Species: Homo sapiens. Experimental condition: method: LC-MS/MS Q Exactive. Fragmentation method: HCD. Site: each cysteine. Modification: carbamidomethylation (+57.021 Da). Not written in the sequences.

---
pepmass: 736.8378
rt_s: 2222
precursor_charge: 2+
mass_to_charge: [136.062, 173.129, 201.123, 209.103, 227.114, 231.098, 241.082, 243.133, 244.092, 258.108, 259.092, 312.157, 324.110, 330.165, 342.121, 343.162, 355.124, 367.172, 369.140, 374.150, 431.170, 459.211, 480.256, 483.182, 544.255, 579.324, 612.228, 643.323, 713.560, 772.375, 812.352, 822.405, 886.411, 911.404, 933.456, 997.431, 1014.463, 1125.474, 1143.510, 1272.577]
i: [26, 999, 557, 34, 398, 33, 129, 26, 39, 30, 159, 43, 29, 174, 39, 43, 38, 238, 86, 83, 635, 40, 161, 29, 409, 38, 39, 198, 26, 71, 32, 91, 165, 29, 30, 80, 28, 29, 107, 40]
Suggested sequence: SLEEQNEVIGM(ox)HA
Match probability: 0.99
Other possibilities: none
Modifications: oxidation on M11 | Monoisotopic mass: 1471.6613 Da | Share of listed intensity explained: 93% | Cleavages seen: 10 of 12 | Protein: Protein adenylyltransferase FICD (FICD, Q9BVA6) | Protein positions: 257-269 | Organism: Homo sapiens | Residues whose order the peaks leave open: S1-L2, H12-A13
Matched peaks:
* 173.129 = a2
* 201.123 = b2
* 209.103 = y2-H2O
* 227.114 = y2
* 231.098 = internal EE-CO
* 241.082 = internal EE-H2O
* 243.133 = internal LE
* 244.092 = internal NE
* 258.108 = internal EQ
* 259.092 = internal EE
* 312.157 = b3-H2O
* 330.165 = b3
* 342.121 = internal GM(ox)H
* 343.162 = internal NEV
* 367.172 = y4-CH4SO
* 374.150 = y3
* 431.170 = y4
* 459.211 = b4
* 480.256 = y5-CH4SO
* 544.255 = y5
* 579.324 = y6-CH4SO
* 643.323 = y6
* 772.375 = y7
* 812.352 = b7-H2O
* 822.405 = y8-CH4SO
* 886.411 = y8
* 911.404 = b8-H2O
* 997.431 = y9-NH3
* 1014.463 = y9
* 1143.510 = y10